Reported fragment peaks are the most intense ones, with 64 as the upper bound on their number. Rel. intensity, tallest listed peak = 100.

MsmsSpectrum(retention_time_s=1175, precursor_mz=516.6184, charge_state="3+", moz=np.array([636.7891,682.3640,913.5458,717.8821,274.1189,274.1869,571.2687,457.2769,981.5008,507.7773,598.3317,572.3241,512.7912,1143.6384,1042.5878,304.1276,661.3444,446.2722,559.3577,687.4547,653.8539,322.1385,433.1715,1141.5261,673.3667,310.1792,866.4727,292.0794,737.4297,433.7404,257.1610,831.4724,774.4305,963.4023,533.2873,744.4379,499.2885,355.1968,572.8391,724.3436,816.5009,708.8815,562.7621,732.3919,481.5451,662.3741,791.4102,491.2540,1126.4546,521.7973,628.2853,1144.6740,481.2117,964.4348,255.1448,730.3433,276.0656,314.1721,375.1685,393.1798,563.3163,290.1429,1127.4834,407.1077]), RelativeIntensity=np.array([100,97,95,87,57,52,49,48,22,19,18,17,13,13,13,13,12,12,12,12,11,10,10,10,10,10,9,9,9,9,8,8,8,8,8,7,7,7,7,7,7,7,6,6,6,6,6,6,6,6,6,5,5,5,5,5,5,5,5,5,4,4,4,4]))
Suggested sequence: IAGYTEPEKLSIAR (very high)
Calculated monoisotopic mass: 1546.8355 Da
Measured neutral mass: 1546.833 Da
Order taken from the database: S11-R14
Peak labels:
| m/z | ion |
|---|---|
| 446.27 | y4 |
| 559.36 | y5 |
| 687.45 | y6 |
| 816.50 | y7 |
| 913.55 | y8 |
| 457.28 | y8++ |
| 1042.59 | y9 |
| 521.80 | y9++ |
| 1143.64 | y10 |
| 572.32 | y10++ |
| 653.85 | y11++ |
| 682.36 | y12++ |
| 717.88 | y13++ |
| 512.79 | y9-H2O++ |
| 563.32 | y10-H2O++ |
| 708.88 | y13-H2O++ |
| 774.43 | parent++ |
| 304.13 | internal-GYT-H2O |
| 322.14 | internal-GYT |
| 355.20 | internal-PEK |
| 393.18 | internal-AGYT |
Further peaks fit a co-eluting peptide: SWMC[+57.0215]DEGRLTYK (3+), giving b2 274.12, y6 737.43, y7 866.47, y8 981.50, y9 1141.53

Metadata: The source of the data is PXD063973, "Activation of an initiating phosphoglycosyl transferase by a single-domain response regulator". The origin of the sample is Myxococcus xanthus DK 1622. Experimental condition: strain: DK1622 background; material: cells. The proteins underwent trypsin digestion. Precursors were fragmented using HCD; instrument: Orbitrap Exploris 480.